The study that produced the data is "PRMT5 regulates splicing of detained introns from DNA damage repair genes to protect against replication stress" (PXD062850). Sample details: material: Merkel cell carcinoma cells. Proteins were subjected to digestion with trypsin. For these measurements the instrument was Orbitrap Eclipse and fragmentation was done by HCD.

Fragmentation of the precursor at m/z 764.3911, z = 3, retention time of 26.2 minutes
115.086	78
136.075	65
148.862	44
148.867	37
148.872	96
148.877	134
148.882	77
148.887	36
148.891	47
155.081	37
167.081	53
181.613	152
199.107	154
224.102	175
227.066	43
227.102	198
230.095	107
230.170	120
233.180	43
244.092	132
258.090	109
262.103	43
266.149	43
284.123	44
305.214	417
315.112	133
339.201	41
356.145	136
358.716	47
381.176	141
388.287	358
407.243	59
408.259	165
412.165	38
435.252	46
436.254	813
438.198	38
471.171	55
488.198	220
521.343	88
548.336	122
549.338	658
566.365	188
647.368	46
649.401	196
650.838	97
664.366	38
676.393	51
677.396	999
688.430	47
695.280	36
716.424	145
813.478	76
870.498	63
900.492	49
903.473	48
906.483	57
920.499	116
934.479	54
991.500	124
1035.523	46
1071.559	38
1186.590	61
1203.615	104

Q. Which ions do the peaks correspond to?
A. 677.40: b3, 436.25: b1, 549.34: b2, 305.21: intact tag, 488.20: y4, 227.10: PE internal, 649.40: a3, 408.26: a1, 199.11: PE-CO internal, 716.42: PADK(tmtpro) internal, 381.18: PPAD internal, 356.15: PEE internal, 315.11: PC(cam)G internal, 244.09: y2-H2O, 991.50: b6, 548.34: DK(tmtpro) internal, 920.50: y5, 258.09: PC(cam) internal, 230.10: PC(cam)-CO internal, 1203.62: y8, 650.84: y9^2, 521.34: a2, 813.48: PPADK(tmtpro) internal, 1186.59: y8-NH3, 906.48: a5, 471.17: y4-NH3, 934.48: b5, 903.47: y5-NH3, 1035.52: y6, 284.12: PAD internal, 262.10: y2, 266.15: PPA internal, 339.20: LQP internal, 412.17: PC(cam)GP internal, 155.08: GP internal

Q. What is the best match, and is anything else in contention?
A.
1. (tmtpro)-MLQPC(cam)GPPADK(tmtpro)PEEN (0.99)

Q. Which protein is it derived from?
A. Splicing factor 3B subunit 5 (SF3B5, Q9BWJ5), residues 72 to 86.